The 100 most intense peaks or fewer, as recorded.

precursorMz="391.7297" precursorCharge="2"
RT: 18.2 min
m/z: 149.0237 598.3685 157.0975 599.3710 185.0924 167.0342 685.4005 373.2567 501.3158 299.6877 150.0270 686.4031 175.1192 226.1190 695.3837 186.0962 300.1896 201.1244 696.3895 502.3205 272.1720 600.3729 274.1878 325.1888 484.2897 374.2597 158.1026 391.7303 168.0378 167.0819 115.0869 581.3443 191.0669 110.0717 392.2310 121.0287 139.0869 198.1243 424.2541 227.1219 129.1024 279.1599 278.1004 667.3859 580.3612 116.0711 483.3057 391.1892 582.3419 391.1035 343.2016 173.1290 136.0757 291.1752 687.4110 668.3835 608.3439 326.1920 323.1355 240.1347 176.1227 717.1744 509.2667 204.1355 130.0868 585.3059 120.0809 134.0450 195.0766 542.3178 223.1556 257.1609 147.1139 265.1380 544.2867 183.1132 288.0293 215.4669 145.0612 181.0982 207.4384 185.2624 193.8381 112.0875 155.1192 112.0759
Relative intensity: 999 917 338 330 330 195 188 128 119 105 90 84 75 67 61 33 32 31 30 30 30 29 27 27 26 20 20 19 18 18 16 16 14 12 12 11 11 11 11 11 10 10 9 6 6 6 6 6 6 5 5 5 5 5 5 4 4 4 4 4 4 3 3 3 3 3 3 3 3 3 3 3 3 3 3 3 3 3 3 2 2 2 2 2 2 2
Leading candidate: PSPQVVR
Posterior probability: 99%
Other candidates: nothing close
Formula: C34H59N11O10
Precursor mass error: +0.3 ppm
Matched intensity: 65%
Protein: Biotinidase (BTD, P43251)
Location: 133-139
Order not fixed by the main ion series: none
Explained peaks:
112.0875  Imm-R-NH3
157.0975  a2
158.1026  a2+i
167.0819  b2-H2O
175.1192  y1
176.1227  y1+i
185.0924  b2
186.0962  b2+i
198.1243  int. PQ-CO
226.1190  int. PQ
227.1219  int. PQ+i
257.1609  y2-NH3
274.1878  y2
291.1752  y5-NH3^2
299.6877  y5^2
300.1896  y5^2+i
325.1888  int. PQV
326.1920  int. PQV+i
343.2016  y6^2
373.2567  y3
374.2597  y3+i
391.7303  parent^2
392.2310  parent^2+i
424.2541  int. PQVV
483.3057  y4-H2O
484.2897  y4-NH3
501.3158  y4
502.3205  y4+i
581.3443  y5-NH3
598.3685  y5
599.3710  y5+i
600.3729  y5+2i
608.3439  b6
667.3859  y6-H2O
668.3835  y6-H2O+i
685.4005  y6
686.4031  y6+i
687.4110  y6+2i

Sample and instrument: Derived from Homo sapiens. The method of fragmentation was HCD.